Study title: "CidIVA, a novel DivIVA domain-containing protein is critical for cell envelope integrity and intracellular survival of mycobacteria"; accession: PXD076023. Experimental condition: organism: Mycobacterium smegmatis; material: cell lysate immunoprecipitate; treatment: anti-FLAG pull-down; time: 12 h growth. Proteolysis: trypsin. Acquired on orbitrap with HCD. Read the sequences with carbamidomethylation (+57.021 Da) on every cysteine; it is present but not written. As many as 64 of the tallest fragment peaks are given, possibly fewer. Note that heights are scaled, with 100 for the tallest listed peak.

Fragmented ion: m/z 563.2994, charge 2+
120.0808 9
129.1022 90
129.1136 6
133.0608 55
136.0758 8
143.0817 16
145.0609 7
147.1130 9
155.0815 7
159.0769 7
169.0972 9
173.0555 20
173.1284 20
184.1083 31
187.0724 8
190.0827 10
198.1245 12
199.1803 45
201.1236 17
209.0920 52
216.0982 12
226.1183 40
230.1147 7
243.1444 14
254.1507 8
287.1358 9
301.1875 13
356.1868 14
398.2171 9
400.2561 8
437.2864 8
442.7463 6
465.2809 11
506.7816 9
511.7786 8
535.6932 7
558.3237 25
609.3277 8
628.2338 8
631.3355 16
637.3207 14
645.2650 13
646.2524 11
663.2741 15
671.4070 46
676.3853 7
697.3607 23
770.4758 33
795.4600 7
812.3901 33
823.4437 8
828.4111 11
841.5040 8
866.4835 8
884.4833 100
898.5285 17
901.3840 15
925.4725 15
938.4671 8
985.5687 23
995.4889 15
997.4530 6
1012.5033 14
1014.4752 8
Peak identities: 147.1130: y1; 398.2171: y3; 697.3607: y6; 812.3901: y7; 925.4725: y8; 1012.5033: y9; 201.1236: b2; 129.1022: y1-18; 243.1444: y2-18; 995.4889: y9-17; 173.1284: a2
Leading candidate: LSLDGLEHNK, probability 90%
PTMs: none
Elemental formula: C48H80N14O17
Theoretical neutral mass: 1124.5826 Da
Precursor mass error: +1.5 ppm
Share of listed intensity explained: 23%
Precursor neutral mass: 1124.584 Da
Order not fixed by the main ion series: G5-E7, H8-N9